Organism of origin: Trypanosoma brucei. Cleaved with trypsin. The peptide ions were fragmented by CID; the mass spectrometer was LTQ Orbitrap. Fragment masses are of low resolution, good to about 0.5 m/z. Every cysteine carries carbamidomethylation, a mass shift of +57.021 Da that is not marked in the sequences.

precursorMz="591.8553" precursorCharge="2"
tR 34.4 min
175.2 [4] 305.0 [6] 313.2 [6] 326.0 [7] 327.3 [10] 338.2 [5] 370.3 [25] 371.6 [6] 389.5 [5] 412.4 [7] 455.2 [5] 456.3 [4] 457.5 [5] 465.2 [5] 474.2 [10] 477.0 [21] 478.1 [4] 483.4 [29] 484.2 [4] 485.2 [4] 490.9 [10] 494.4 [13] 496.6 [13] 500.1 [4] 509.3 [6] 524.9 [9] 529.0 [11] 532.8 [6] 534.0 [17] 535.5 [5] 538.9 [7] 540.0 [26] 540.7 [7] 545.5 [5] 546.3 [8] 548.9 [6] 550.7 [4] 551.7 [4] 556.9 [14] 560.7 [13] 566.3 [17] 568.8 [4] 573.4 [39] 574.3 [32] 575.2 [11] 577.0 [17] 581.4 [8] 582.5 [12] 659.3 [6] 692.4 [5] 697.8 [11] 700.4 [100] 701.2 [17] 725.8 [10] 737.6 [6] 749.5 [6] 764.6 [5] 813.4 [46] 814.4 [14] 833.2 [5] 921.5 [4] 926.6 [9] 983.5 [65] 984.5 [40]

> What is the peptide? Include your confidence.
AKGILPEWLR 99%

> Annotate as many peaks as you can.
  175.2 y1
  474.2 y3
  700.4 y5
  813.4 y6
  926.6 y7
  983.5 y8
  370.3 b4
  483.4 b5
  692.4 b7-NH3
  484.2 b5 isotope
  701.2 y5 isotope
  814.4 y6 isotope
  984.5 y8 isotope

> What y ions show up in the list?
y1, y3, y5, y6, y7 and y8.

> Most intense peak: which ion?
That's y5 at m/z 700.4, in other words the last 5 residues (PEWLR), charge 1+.

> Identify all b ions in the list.
b4 and b5.